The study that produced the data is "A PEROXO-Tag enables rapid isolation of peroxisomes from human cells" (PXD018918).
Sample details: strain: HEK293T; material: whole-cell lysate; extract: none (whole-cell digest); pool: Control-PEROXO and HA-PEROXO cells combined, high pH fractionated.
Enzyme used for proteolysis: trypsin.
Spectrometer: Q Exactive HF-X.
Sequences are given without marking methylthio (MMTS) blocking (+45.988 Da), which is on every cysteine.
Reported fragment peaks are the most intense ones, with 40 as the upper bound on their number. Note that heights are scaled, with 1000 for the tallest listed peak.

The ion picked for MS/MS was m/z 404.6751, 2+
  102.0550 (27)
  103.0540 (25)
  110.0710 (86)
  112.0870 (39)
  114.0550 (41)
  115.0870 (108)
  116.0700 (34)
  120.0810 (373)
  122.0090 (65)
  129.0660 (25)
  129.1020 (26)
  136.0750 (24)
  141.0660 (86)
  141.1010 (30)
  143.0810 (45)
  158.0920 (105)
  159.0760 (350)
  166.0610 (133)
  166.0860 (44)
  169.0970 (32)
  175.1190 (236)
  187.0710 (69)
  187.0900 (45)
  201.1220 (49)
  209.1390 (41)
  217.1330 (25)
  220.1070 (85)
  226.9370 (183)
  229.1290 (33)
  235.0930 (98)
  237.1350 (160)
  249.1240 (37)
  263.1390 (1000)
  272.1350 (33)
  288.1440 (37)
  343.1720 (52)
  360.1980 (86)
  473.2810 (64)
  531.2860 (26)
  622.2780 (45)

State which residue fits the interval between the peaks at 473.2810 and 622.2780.
Taking the difference yields 148.9970, in agreement with cysteine (C) with methylthio (MMTS) blocking, residue mass 148.9969.

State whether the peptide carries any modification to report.
Nope.

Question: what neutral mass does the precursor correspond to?
That works out to 807.336 Da: (m/z − 1.00728) × 2.

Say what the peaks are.
175.1190 -> y1 +R, 360.1980 -> y3 +NA, 473.2810 -> y4 +L, 622.2780 -> y5 +C, 187.0710 -> b2 +DA, 158.0920 -> y1-NH3, 229.1290 -> y2-NH3, 343.1720 -> y3-NH3, 159.0760 -> a2, 112.0870 -> imm. R-NH3

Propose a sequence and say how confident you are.
DACLNAR
Certainty: confident